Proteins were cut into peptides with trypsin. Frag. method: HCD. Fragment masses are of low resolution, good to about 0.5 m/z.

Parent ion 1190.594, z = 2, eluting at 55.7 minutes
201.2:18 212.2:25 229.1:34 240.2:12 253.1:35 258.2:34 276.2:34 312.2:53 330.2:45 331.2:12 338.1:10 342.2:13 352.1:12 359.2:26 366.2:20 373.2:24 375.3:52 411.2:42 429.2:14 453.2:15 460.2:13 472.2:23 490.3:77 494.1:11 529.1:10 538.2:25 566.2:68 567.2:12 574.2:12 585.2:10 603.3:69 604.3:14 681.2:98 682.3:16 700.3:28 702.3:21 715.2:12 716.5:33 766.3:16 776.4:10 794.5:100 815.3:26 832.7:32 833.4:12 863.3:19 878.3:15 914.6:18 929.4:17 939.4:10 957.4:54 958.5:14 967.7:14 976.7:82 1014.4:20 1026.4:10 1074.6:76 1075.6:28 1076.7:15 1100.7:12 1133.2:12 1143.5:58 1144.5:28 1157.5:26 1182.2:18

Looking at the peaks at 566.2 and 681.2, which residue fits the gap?
Measured gap 115.0 versus residue mass 115.0: a match to aspartate (D).

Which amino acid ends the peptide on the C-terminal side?
Lysine, written K.

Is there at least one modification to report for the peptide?
None.

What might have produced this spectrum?
1. DITVHDLYGEYPNFIIDVEK, 99%

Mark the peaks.
b(6)+ (681.2) | y(16)++ (976.7) | y(4)+ (490.3) | y(9)+ (1074.6) | y(5)+ (603.3) | b(5)+ (566.2) | b(10)+ (1143.5) | b(8)+ (957.4) | b(3)-H2O+ (312.2) | y(3)+ (375.3) | b(3)+ (330.2) | b(4)-H2O+ (411.2) | b(2)+ (229.1) | y(2)+ (276.2) | y(6)+ (716.5) | b(10)+ M+1 (1144.5) | y(9)+ M+1 (1075.6) | y(4)-H2O+ (472.2) | b(9)+ (1014.4) | a(2)+ (201.2) | b(6)+ M+1 (682.3) | b(4)+ (429.2) | b(8)+ M+1 (958.5) | y(5)+ M+1 (604.3) | b(5)+ M+1 (567.2) | y(19)++ (1133.2) | b(7)-H2O+ (776.4) | b(8)-H2O+ (939.4)